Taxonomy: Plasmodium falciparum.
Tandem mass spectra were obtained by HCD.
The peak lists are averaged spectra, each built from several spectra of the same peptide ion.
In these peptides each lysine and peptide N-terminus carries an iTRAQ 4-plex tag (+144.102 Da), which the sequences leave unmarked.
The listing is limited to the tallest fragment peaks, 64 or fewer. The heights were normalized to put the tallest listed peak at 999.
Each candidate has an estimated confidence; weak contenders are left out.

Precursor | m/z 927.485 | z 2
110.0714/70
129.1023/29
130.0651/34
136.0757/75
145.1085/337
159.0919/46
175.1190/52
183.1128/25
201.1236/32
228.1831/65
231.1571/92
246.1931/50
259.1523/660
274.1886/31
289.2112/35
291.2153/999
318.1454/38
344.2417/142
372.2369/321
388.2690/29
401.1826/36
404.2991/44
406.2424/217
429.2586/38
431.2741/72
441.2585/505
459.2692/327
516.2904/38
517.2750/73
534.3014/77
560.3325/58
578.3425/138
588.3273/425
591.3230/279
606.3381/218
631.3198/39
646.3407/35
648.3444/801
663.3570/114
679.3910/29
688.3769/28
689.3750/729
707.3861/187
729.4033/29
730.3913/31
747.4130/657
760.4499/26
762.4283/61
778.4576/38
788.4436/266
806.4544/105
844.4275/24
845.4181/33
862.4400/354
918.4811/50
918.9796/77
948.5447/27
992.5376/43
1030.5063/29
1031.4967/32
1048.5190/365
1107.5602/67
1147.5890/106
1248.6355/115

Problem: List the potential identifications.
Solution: NISFTVWDVGGQDK [99%]

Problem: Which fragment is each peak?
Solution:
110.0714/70 ?
129.1023/29 ?
130.0651/34 ?
136.0757/75 ?
145.1085/337 cleaved tag
159.0919/46 imm(W)
175.1190/52 ?
183.1128/25 internal-IS-H2O
201.1236/32 internal-IS
228.1831/65 ?
231.1571/92 a1
246.1931/50 ?
259.1523/660 b1
274.1886/31 y1-NH3
289.2112/35 ?
291.2153/999 y1
318.1454/38 ?
344.2417/142 a2
372.2369/321 b2
388.2690/29 ?
401.1826/36 internal-VWD
404.2991/44 ?
406.2424/217 y2
429.2586/38 ?
431.2741/72 a3
441.2585/505 b3-H2O
459.2692/327 b3
516.2904/38 y3-H2O
517.2750/73 y3-NH3
534.3014/77 y3
560.3325/58 ?
578.3425/138 a4
588.3273/425 b4-H2O
591.3230/279 y4
606.3381/218 b4
631.3198/39 y5-NH3
646.3407/35 ?
648.3444/801 y5
663.3570/114 ?
679.3910/29 a5
688.3769/28 ?
689.3750/729 b5-H2O
707.3861/187 b5
729.4033/29 y6-H2O
730.3913/31 y6-NH3
747.4130/657 y6
760.4499/26 ?
762.4283/61 ?
778.4576/38 a6
788.4436/266 b6-H2O
806.4544/105 b6
844.4275/24 y7-H2O
845.4181/33 y7-NH3
862.4400/354 y7
918.4811/50 precursor-H2O++
918.9796/77 precursor-NH3++
948.5447/27 ?
992.5376/43 b7
1030.5063/29 y8-H2O
1031.4967/32 y8-NH3
1048.5190/365 y8
1107.5602/67 b8
1147.5890/106 y9
1248.6355/115 y10

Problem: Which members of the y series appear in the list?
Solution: y1, y2, y3, y4, y5, y6, y7, y8, y9 and y10.